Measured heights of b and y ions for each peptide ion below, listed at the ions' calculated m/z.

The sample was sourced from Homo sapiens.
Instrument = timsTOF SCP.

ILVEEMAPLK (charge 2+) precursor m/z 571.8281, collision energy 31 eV
357.250 | 100 y(3); 428.287 | 96 y(4);
916.481 | 87 y(8); 817.412 | 67 y(7);
455.286 | 57 b(4); 786.407 | 48 b(7);
688.370 | 40 y(6); 326.244 | 37 b(3);
260.197 | 36 y(2); 715.370 | 34 b(6);
559.327 | 33 y(5); 1029.565 | 31 y(9)

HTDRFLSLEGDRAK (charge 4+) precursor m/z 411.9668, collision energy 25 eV
546.299 | 100 y(5); 429.217 | 94 b(7)^2;
675.342 | 90 y(6); 338.175 | 57 y(6)^2;
374.251 | 44 y(3); 875.458 | 42 y(8);
385.701 | 40 b(6)^2; 770.394 | 37 b(6);
550.280 | 33 b(9)^2; 510.242 | 32 b(4);
636.304 | 25 b(11)^2; 329.159 | 23 b(5)^2;
857.426 | 16 b(7); 788.426 | 15 y(7);
657.310 | 9 b(5); 489.278 | 8 y(4)

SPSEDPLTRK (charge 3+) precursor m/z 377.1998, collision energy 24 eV
614.398 | 100 y(5); 404.262 | 75 y(3);
401.167 | 67 b(4); 365.216 | 58 y(6)^2;
307.703 | 57 y(5)^2; 521.780 | 56 y(9)^2;
473.254 | 55 y(8)^2; 516.194 | 50 b(5);
303.214 | 44 y(2); 517.346 | 37 y(4);
729.425 | 35 y(6); 272.124 | 25 b(3);
945.500 | 19 y(8); 858.468 | 5 y(7)

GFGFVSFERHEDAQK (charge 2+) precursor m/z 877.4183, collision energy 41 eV
461.235 | 100 y(4); 590.278 | 97 y(5);
346.208 | 78 y(3); 409.187 | 61 b(4);
1408.628 | 55 b(12); 727.337 | 54 y(6);
262.119 | 50 b(3); 1246.581 | 48 y(10);
1159.549 | 46 y(9); 595.287 | 45 b(6);
742.356 | 37 b(7); 1012.481 | 36 y(8);
1164.558 | 24 b(10); 883.438 | 18 y(7);
508.255 | 15 b(5)